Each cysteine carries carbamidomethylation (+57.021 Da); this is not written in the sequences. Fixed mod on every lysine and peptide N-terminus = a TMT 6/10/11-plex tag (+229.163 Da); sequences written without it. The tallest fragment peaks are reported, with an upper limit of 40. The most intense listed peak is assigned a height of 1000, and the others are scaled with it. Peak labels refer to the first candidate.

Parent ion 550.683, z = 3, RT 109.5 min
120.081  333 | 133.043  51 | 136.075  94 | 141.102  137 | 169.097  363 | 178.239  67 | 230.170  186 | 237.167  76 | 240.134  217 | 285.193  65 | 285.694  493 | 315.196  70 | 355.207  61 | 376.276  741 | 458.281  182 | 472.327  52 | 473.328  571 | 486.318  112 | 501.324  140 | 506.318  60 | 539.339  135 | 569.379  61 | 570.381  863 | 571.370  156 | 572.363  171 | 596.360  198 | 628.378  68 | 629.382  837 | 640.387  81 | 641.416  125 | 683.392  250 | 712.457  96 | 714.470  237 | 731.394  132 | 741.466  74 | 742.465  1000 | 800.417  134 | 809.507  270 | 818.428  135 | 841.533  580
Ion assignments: 376.276 = y1 +K, 473.328 = y2 +P, 237.167 = y2++, 570.381 = y3 +P, 285.694 = y3++, 641.416 = y4 +A, 712.457 = y5 +A, 809.507 = y6 +P, 501.324 = b3 +SLA, 572.363 = b4 +A, 629.382 = b5 +G, 742.465 = b6 +L, 841.533 = b7 +V, 714.470 = a6, 141.102 = int PA-CO, 169.097 = int PA, 240.134 = int PAA, 230.170 = intact tag
Proposed peptide: SLAAGLVPAAPPK
How sure: 99%
Mods: only the fixed ones | Bond coverage: 10 of 12 | Precursor neutral mass: 1649.027 Da | Termini: one end was not made by the enzyme | Order taken from the database: S1-A3

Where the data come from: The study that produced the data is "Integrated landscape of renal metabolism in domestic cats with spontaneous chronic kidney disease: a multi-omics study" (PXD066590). The sample derives from Felis catus. Recorded for this sample: material: kidney medulla. Cleavage enzyme: trypsin. The instrument was Orbitrap Fusion Lumos.